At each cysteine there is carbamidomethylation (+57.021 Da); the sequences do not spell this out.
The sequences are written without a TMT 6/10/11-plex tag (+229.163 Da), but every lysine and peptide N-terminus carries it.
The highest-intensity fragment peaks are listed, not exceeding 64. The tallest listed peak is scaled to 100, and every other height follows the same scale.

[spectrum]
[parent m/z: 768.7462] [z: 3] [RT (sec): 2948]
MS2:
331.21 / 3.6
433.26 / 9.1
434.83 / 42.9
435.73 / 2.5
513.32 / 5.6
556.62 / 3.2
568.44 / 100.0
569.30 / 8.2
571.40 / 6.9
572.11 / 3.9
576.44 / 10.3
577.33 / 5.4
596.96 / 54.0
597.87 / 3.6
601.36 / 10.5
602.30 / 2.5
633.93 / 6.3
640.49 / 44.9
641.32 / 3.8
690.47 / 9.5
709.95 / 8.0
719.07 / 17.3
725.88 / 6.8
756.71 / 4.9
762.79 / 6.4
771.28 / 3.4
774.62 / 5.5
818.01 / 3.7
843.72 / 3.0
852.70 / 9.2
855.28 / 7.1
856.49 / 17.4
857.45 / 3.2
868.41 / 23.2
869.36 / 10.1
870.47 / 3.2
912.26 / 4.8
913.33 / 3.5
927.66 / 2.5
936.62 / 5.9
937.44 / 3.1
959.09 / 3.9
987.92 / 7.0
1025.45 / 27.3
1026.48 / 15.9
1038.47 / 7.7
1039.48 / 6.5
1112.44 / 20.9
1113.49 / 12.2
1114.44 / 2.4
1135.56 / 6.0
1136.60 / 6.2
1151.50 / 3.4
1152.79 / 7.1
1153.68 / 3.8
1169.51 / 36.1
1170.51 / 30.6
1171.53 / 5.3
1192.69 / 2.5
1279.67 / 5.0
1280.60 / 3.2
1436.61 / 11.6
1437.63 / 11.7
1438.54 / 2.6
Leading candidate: TGPP[Oxidation]GP[Oxidation]SGISGPP[Oxidation]GPP[Oxidation]GPAGK [low]; TGP[Oxidation]P[Oxidation]GPSGISGPP[Oxidation]GPP[Oxidation]GPAGK [very low]
Neutral mass: 2303.217 Da
Matched peaks (top candidate): 433.26 = y(2) | 601.36 = y(4) | 771.28 = y(6) | 868.41 = y(7) | 434.83 = y(7)++ | 1038.47 = y(9) | 1135.56 = y(10) | 568.44 = y(10)++ | 1192.69 = y(11) | 596.96 = y(11)++ | 1279.67 = y(12) | 640.49 = y(12)++ | 959.09 = y(19)++ | 331.21 = b(1) | 855.28 = b(7) | 912.26 = b(8) | 1025.45 = b(9) | 1112.44 = b(10) | 556.62 = b(10)++ | 1169.51 = b(11) | 633.93 = b(12)++ | 690.47 = b(13)++ | 1436.61 = b(14) | 719.07 = b(14)++ | 852.70 = b(17)++ | 936.62 = b(19)++ | 1151.50 = b(11)-H2O | 576.44 = b(11)-H2O++ | 709.95 = b(14)-H2O++ | 602.30 = y(4) M+1 | 869.36 = y(7) M+1 | 913.33 = b(8) M+1 | 1026.48 = b(9) M+1 | 1039.48 = y(9) M+1 | 1113.49 = b(10) M+1 | 1170.51 = b(11) M+1 | 1280.60 = y(12) M+1 | 1437.63 = b(14) M+1

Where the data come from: Species of origin: Homo sapiens. The study engineers an Fc-based transport vehicle binding CD98hc (SLC3A2) to carry antibodies across the blood-brain barrier, and characterises its kinetics and biodistribution in knock-in mice and cynomolgus monkeys. These runs are TMT-multiplexed proteomics of isolated brain vessels (capillaries), likely used to profile membrane transporter targets such as CD98hc at the blood-brain barrier. The runs are two TMT sets, each split into 8 high-pH fractions. The digestion used trypsin. The spectra come from Orbitrap Fusion, and fragmentation was by CID. Fragment masses are of low resolution, good to about 0.5 m/z.